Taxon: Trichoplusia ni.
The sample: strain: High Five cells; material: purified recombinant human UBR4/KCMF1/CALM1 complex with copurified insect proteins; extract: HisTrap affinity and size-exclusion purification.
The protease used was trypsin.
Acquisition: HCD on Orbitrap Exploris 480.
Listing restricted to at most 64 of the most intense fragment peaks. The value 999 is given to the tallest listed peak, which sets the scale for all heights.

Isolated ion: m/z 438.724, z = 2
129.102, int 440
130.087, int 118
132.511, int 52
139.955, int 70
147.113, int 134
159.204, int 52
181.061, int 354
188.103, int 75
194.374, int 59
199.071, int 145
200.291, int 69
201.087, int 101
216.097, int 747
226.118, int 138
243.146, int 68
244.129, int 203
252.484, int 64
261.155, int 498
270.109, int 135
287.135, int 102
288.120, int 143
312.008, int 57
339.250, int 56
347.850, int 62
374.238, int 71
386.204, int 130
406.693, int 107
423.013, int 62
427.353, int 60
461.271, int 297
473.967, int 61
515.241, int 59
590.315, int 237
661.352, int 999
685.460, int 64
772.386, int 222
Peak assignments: {"y1-18": 129.102, "y1-17": 130.087, "y1": 147.113, "a2": 188.103, "b2-17": 199.071, "int. AE": 201.087, "b2": 216.097, "y2-18": 243.146, "y2-17": 244.129, "y2": 261.155, "b3-17": 270.109, "b3": 287.135, "int. AES": 288.120, "y3": 374.238, "y7-18^2+": 386.204, "y4": 461.271, "y5": 590.315, "y6": 661.352, "y7-17": 772.386}
Shortlist: {"SQAESLNK": "99%"}
Elemental formula: C35H61N11O15
Calculated monoisotopic mass: 875.4349 Da
Bond coverage: 6 of 7
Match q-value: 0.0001
Species: Trichoplusia ni
Residues whose order the peaks leave open: S1-Q2